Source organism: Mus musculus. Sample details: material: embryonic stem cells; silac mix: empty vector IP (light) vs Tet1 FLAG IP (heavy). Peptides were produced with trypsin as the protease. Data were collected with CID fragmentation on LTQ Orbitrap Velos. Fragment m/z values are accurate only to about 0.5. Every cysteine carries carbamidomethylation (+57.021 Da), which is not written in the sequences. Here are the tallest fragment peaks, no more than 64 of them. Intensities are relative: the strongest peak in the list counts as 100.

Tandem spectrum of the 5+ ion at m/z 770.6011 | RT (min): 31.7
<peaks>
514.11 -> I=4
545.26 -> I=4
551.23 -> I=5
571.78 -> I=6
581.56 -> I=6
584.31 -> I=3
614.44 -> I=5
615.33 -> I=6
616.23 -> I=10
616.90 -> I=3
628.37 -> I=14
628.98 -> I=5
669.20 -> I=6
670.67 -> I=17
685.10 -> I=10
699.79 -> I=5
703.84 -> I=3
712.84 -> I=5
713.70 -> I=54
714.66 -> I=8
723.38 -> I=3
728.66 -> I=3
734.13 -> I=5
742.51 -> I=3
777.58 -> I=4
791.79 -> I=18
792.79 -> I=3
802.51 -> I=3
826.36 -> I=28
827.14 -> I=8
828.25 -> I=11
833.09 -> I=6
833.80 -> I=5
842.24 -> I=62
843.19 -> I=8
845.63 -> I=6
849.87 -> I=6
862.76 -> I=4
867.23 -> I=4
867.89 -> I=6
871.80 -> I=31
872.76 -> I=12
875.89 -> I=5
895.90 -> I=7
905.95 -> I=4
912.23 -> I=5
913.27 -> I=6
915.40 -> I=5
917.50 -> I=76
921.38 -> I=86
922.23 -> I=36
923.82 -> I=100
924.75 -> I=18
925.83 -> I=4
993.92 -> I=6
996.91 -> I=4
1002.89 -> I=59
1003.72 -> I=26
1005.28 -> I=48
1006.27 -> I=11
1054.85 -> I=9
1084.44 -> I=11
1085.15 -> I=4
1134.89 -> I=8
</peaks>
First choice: ALSLSPNHAVVHGNLACVYYEQGLIDLAIDTYR(+10)R(+10)
Probability: 0.90
PTMs: a heavy SILAC label on R33 and a heavy SILAC label on R34 | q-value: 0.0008 | Source protein: UDP-N-acetylglucosamine--peptide N-acetylglucosaminyltransferase 110 kDa subunit (Ogt, Q8CGY8) | Protein positions: 251-284 | Species: Mus musculus | Observed mass: 3847.969 Da | Order taken from the database: A1-A16, E21-Q22, I25-D30, T31-R34
Fragment annotation:
923.82  y15(2+)
921.38  b18(2+)
842.24  y14(2+)
1002.89  b19(2+) or b28(3+)
713.70  y12(2+)
1005.28  y16(2+)
871.80  b17(2+)
826.36  y6-NH3
791.79  b16(2+)
628.37  y10(2+)
1084.44  b20(2+)
685.10  y11(2+)
1054.85  y17(2+)
615.33  y4